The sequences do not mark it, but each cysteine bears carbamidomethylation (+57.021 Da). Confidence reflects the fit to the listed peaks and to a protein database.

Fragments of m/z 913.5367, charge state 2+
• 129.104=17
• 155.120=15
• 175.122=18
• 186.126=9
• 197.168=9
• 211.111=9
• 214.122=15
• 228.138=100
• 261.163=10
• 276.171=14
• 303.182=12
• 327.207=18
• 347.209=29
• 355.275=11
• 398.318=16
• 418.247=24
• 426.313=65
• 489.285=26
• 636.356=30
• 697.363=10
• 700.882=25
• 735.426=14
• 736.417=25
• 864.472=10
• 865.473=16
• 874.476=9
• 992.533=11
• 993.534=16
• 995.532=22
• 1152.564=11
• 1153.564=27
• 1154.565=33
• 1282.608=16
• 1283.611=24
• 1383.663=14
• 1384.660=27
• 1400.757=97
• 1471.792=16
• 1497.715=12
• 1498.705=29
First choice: KLLAPGTTAVTELVEQR
Confidence in the match: probable
Monoisotopic mass: 1825.0309 Da
Bonds covered: 5 of 16
From protein: Fructose-1,6-bisphosphate aldolase, class II (fba, A0A1D2LKQ5)
Taxon: Brochothrix thermosphacta
Measured neutral mass: 1825.059 Da
Explained peaks:
m/z 1400.757: y13
m/z 426.313: b4
m/z 700.882: y13++
m/z 175.122: y1
m/z 398.318: a4
m/z 1471.792: y14
m/z 303.182: y2
m/z 355.275: b3
m/z 874.476: y7
Likely also present: INVNTECQEVFAAATR, 2+, precursor 911.95. Ions: b2 228.138, y2 276.171, b3 327.207, y3 347.209, y4 418.247, y5 489.285, y6 636.356, y7 735.426, y8 864.472, y9 992.533, y10 1152.564

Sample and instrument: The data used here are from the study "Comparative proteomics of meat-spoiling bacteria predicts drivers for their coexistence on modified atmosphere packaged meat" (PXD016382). The peptides result from digestion with trypsin. The mass spectrometer used was Q Exactive HF-X, with HCD as the fragmentation method.